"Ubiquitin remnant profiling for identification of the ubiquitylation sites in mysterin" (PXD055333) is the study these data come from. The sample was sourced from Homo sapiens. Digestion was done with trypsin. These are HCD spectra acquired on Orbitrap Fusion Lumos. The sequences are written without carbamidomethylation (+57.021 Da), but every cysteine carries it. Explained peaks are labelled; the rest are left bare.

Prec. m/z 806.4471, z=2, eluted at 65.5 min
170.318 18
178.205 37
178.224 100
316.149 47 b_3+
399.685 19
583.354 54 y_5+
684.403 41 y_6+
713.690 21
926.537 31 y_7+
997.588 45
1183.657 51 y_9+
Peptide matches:
1. LSDIWAK[GG]TPPITR (confidence 0.99)
Mods: a diglycine remnant of ubiquitin on K7 | From protein: 7-dehydrocholesterol reductase (DHCR7, Q9UBM7) | Taxon: Homo sapiens | Stretches of unproven order: L1-D3, W5-A6, P9-R13